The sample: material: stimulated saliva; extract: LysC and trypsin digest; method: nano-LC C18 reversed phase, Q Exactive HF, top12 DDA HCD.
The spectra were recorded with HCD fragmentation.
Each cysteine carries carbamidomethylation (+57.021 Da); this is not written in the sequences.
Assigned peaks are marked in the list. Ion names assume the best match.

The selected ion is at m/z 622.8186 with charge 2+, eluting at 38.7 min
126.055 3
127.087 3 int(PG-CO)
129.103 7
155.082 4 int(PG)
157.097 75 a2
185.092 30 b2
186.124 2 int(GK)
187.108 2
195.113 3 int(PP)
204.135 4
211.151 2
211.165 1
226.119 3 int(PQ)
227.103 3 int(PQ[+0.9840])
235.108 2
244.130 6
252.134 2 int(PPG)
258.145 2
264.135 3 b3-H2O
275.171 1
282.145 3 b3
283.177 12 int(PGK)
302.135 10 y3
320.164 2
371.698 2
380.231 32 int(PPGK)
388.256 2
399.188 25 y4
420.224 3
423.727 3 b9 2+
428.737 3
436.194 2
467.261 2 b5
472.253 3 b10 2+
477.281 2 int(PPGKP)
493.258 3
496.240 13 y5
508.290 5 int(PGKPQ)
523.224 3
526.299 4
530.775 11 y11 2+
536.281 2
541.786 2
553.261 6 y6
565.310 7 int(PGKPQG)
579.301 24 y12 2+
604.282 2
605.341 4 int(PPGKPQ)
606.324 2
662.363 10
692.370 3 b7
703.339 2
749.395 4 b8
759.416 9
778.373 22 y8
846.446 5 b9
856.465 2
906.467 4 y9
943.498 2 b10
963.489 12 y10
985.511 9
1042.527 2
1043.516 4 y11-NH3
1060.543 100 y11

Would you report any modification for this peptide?
Yes. Modification list: deamidation on Q12.

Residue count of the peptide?
Length: 13 residues.

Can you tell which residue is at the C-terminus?
G, glycine.

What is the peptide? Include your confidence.
SPPGKPQGPPPQ[+0.9840]G (near certain, 99%)

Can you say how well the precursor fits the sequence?
Calculated m/z: 622.8171; error: +2.4 ppm.

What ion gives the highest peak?
m/z: 1060.543 | Ion: y11 | Description: the last 11 residues (PGKPQGPPPQG), charge 1+